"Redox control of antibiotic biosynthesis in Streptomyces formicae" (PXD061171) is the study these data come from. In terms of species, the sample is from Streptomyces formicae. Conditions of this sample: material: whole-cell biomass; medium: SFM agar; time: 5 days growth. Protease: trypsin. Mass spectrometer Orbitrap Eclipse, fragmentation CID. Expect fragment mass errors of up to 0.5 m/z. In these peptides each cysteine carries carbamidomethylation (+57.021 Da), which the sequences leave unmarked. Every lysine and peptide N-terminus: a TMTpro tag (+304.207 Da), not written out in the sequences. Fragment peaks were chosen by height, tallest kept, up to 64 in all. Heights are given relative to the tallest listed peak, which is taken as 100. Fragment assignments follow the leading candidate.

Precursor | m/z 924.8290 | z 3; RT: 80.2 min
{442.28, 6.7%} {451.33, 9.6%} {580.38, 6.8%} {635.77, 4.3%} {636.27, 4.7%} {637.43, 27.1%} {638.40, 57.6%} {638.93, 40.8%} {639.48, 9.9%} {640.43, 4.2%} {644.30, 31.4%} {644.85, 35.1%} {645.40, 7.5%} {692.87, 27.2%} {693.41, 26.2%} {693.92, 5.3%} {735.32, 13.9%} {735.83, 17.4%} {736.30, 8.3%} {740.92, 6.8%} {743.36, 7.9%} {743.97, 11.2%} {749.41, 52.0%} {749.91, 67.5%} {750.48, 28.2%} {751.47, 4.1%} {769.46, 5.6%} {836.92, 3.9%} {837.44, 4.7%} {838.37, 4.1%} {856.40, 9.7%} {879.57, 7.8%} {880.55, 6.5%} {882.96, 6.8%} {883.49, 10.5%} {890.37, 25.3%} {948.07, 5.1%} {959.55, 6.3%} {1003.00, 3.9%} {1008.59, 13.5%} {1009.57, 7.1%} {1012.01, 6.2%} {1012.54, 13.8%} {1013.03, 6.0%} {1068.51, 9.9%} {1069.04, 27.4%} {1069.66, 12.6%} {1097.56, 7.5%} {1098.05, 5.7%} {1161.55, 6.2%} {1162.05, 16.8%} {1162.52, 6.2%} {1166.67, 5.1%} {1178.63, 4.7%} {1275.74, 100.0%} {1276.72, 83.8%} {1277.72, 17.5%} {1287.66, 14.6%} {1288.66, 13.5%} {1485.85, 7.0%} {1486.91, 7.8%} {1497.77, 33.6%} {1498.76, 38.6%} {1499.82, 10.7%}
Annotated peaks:
442.28 → b1
451.33 → y1
580.38 → y2
637.43 → y3
638.40 → y9++
640.43 → b3
644.30 → b9++
692.87 → b10++
743.36 → y11++
749.41 → b11++
750.48 → y4
769.46 → b4
856.40 → b5
879.57 → y5
882.96 → b14++
1008.59 → y6
1009.57 → y6 13C
1012.01 → b16++
1069.04 → b17++
1097.56 → b18++
1162.05 → b19++
1178.63 → y8
1275.74 → y9
1276.72 → y9 13C
1287.66 → b9
1288.66 → b9 13C
1485.85 → y11
1486.91 → y11 13C
1497.77 → b11
1498.76 → b11 13C
Plausible peptides:
* HPTESPYGNPIPGLEELGEK [0.99]
Modifications: only the fixed ones
Chemical formula: C112[13C]14H196N26[15N]4O39
Share of listed intensity explained: 61%
Cleavages seen: 14 of 19
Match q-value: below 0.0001
Measured neutral mass: 2771.465 Da
Order not fixed by the main ion series: P2-T3, P6-N9, G13-L14